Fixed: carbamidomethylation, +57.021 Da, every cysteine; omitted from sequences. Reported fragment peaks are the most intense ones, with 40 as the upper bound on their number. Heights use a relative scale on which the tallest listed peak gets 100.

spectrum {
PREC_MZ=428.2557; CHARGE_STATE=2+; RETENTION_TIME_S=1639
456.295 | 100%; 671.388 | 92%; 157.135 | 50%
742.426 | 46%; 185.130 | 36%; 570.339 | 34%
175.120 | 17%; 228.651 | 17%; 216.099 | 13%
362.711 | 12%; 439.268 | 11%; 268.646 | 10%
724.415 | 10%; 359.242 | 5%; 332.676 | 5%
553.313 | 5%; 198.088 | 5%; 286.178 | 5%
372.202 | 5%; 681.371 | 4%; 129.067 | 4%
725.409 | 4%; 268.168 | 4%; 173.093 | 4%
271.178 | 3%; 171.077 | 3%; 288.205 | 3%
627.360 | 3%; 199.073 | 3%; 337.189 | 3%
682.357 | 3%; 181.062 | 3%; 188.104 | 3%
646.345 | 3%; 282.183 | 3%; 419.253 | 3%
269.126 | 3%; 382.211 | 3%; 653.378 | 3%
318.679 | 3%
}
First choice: LATNPALR
Posterior probability: 0.99
Mods: none | Calculated monoisotopic mass: 854.4974 Da | Explained intensity: 89% | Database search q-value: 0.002 | Peptide ends: one end was not made by the enzyme | Residues the ladder does not order: none
Marked peaks: 157.14 a2, 173.09 internal AT, 175.12 y1, 185.13 b2, 188.10 internal TN-CO, 198.09 internal TN-H2O, 216.10 internal TN, 228.65 y4++, 268.17 b3-H2O, 271.18 y2-NH3, 282.18 internal PAL, 286.18 b3, 288.21 y2, 359.24 y3, 362.71 y7-H2O++, 382.21 b4-H2O, 419.25 precursor-H2O++, 439.27 y4-NH3, 456.30 y4, 553.31 y5-NH3, 570.34 y5, 653.38 y6-H2O, 671.39 y6, 724.42 y7-H2O, 742.43 y7

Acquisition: Enzyme: trypsin. The spectra come from Orbitrap Exploris 480, and fragmentation was by HCD.